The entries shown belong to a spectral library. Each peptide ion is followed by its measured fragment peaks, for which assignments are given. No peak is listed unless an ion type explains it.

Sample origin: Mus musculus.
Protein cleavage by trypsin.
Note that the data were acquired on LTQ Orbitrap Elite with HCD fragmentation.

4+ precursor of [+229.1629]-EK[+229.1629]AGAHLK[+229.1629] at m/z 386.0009
110.071 = 999 (H immonium), 223.156 = 31 (int HL-CO), 230.171 = 390 (cleaved tag), 251.150 = 20 (int HL), 313.714 = 45 (y3 2+), 358.268 = 43 (y1-H2O), 358.740 = 49 (b2 2+), 359.214 = 27 (b1)
376.276 = 489 (y1), 394.258 = 64 (b3 2+), 422.769 = 332 (b4 2+), 458.287 = 320 (b5 2+), 471.352 = 21 (y2-H2O), 489.361 = 355 (y2), 526.817 = 45 (b6 2+), 626.420 = 24 (y3)
887.572 = 19 (a5), 915.566 = 26 (b5)
Confidence: 0.99

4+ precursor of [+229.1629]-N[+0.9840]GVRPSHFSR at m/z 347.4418
110.071 = 999 (H immonium), 112.087 = 118 (R-NH3 immonium), 120.081 = 538 (F immonium), 157.098 = 60 (int GV), 158.093 = 116 (y1-NH3), 175.119 = 246 (y1), 207.113 = 51 (int FS-CO), 230.171 = 164 (cleaved tag)
235.108 = 34 (int FS), 244.143 = 19 (y2-H2O), 245.125 = 162 (y2-NH3), 262.152 = 370 (y2), 273.643 = 38 (y4 2+), 313.199 = 40 (int GVR), 329.198 = 185 (b4 2+), 345.198 = 141 (b1)
365.686 = 20 (y6 2+), 374.225 = 40 (a2), 377.725 = 68 (b5 2+), 391.209 = 57 (y3-H2O), 392.195 = 35 (y3-NH3), 402.219 = 193 (b2), 409.220 = 445 (y3), 412.236 = 94 (b6-H2O 2+)
421.242 = 134 (b6 2+), 435.224 = 32 (y7-NH3 2+), 473.294 = 69 (a3), 501.288 = 78 (b3), 521.782 = 32 (y9 2+), 546.280 = 33 (y4), 633.312 = 43 (y5), 640.363 = 61 (b4-NH3)
730.363 = 32 (y6)
Confidence: 0.99

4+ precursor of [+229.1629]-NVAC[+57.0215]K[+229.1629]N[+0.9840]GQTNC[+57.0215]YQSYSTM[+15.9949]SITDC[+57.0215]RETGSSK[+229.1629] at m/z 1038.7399
133.043 = 64 (C(cam) immonium), 136.076 = 161 (Y immonium), 230.171 = 866 (cleaved tag), 316.219 = 65 (a1), 344.214 = 316 (b1), 376.276 = 111 (y1), 415.288 = 146 (a2), 443.283 = 226 (b2)
463.309 = 89 (y2), 514.320 = 169 (b3), 516.307 = 111 (b5 2+), 573.822 = 999 (b6 2+), 577.297 = 730 (y8 2+), 602.334 = 60 (b7 2+), 607.364 = 164 (y4), 666.361 = 142 (b8 2+)
674.354 = 64 (b4), 704.363 = 59 (int AC[+57.0215]K[+229.1629]N[+0.9840]), 708.411 = 147 (y5), 716.888 = 68 (b9 2+), 741.876 = 112 (y11 2+), 773.907 = 128 (b10 2+), 774.406 = 156 (b10 2+ M+1), 785.390 = 92 (y12 2+)
837.452 = 115 (y6), 853.926 = 93 (b11 2+), 854.422 = 128 (b11 2+ M+1), 935.453 = 96 (b12 2+), 999.480 = 195 (b13 2+), 1146.639 = 125 (b6), 1153.589 = 114 (y8), 1352.645 = 69 (y10-NH3)
Confidence: 0.99

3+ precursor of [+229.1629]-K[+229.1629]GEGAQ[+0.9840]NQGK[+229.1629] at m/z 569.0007
101.071 = 80 (Q immonium), 230.171 = 999 (cleaved tag), 376.276 = 223 (y1), 387.250 = 165 (b3 2+), 415.761 = 180 (b4 2+), 433.299 = 553 (y2), 451.280 = 188 (b5 2+), 515.803 = 149 (b6 2+)
544.331 = 124 (y3-NH3), 561.357 = 212 (y3), 563.326 = 197 (precursor-NH3 3+), 572.823 = 258 (b7 2+), 587.433 = 81 (b1), 636.854 = 57 (b8 2+), 675.399 = 133 (y4), 804.443 = 102 (y5)
830.517 = 76 (b4), 875.477 = 76 (y6), 901.556 = 112 (b5), 932.501 = 100 (y7), 1030.596 = 55 (b6), 1118.571 = 123 (y9), 1144.634 = 73 (b7)
Confidence: 0.85
Other possibilities: [+229.1629]-K[+229.1629]GEGAQN[+0.9840]QGK[+229.1629], probability 0.15

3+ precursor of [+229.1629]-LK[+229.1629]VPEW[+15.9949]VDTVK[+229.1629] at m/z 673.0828
199.108 = 59 (int PE-CO), 227.103 = 72 (int PE), 230.171 = 999 (cleaved tag), 315.260 = 112 (a1), 343.255 = 180 (b1), 350.760 = 275 (b2 2+), 376.276 = 401 (y1), 400.294 = 323 (b3 2+)
429.177 = 112 (int PEW[+15.9949]), 475.345 = 150 (y2), 513.342 = 354 (b5 2+), 576.393 = 358 (y3), 614.381 = 205 (b6 2+), 643.274 = 57 (int PEW[+15.9949]VD), 663.917 = 42 (b7 2+), 691.420 = 339 (y4)
700.512 = 231 (b2), 721.424 = 163 (b8 2+), 771.582 = 88 (a3), 790.489 = 149 (y5), 799.581 = 145 (b3), 974.557 = 47 (y6-H2O), 992.559 = 75 (y6), 997.686 = 62 (a5)
1025.675 = 58 (b5), 1218.658 = 263 (y8)
Confidence: 0.90